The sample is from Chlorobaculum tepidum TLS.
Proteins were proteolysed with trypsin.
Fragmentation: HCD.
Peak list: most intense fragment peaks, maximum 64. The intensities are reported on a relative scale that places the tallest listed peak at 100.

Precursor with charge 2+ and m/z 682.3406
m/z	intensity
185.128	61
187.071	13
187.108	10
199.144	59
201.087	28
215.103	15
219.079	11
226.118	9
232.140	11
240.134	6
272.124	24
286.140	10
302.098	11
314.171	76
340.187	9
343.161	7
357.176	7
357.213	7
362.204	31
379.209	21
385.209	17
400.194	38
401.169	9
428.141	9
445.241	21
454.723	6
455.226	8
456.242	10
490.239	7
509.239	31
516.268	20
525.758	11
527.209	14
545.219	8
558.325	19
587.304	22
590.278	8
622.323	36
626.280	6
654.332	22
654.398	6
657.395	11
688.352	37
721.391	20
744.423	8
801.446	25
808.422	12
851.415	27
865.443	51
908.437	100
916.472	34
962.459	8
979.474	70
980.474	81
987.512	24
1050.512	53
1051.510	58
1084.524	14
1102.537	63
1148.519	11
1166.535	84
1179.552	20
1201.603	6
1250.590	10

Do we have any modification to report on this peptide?
No.

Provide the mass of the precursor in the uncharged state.
Computed: 1362.667 Da. Method: (m/z − 1.00728) × 2.

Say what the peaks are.
185.13 b2 | 232.14 y2 | 272.12 int AEA | 314.17 b3 | 343.16 int AEAA | 357.21 a4 | 379.21 y3 | 385.21 b4 | 454.72 y8++ | 456.24 b5 | 490.24 y9++ | 516.27 y4 | 525.76 y10++ | 587.30 y5 | 590.28 y11++ | 688.35 y6 | 851.42 y7 | 908.44 y8 | 979.47 y9 | 1050.51 y10 | 1179.55 y11 | 1250.59 y12

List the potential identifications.
LAEAAGYTAHFGR - very high
Probably mixed in: VVDADGSVLM[+15.9949]SQK, charge 2, m/z 682.84; its peaks: 199.14 b2 | 362.20 y3 | 509.24 y4 | 622.32 y5 | 721.39 y6 | 808.42 y7 | 865.44 y8 | 980.47 y9 | 1051.51 y10 | 1166.54 y11